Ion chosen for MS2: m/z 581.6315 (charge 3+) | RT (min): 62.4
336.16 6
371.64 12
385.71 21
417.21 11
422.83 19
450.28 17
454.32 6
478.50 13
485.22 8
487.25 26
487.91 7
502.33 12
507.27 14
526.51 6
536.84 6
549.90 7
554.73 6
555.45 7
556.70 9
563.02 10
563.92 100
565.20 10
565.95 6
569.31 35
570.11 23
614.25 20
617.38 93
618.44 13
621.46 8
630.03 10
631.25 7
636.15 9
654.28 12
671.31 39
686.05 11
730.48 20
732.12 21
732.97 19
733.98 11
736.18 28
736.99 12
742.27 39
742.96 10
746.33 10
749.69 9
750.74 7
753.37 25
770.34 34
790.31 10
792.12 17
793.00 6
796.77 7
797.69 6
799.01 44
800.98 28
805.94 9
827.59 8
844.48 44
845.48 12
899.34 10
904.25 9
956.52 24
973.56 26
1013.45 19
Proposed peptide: IENQEGVENLDEILK [0.99]
PTMs: none
Molecular formula: C74H123N19O29
Calculated monoisotopic mass: 1741.8734 Da
Intensity explained: 62%
Bond coverage: 11 of 14
Residues whose order the peaks leave open: I1-Q4
Peak annotations:
502.33,y4
617.38,y5
730.48,y6
844.48,y7
422.83,y7++
973.56,y8
487.25,y8++
536.84,y9++
630.03,y11++
485.22,b4
614.25,b5
671.31,b6
336.16,b6++
770.34,b7
385.71,b7++
899.34,b8
450.28,b8++
1013.45,b9
507.27,b9++
563.92,b10++
686.05,b12++
742.27,b13++
799.01,b14++
956.52,y8-NH3
654.28,b6-NH3
554.73,b10-H2O++
618.44,y5 isotope
845.48,y7 isotope

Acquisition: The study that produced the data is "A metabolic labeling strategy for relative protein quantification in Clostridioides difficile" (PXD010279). The sample comes from Clostridioides difficile 630. Recorded for this sample: strain: 630Δerm; material: cells; extract: cytosolic protein fraction; medium: brain heart infusion (BHI) complex medium; time: late exponential phase; internal standard: 15N-labelled cells grown on 15N-CDCM. Protease used: trypsin. The fragmentation method was CID, and the measurements were made on LTQ Orbitrap Velos. Fragment m/z values are accurate only to about 0.5.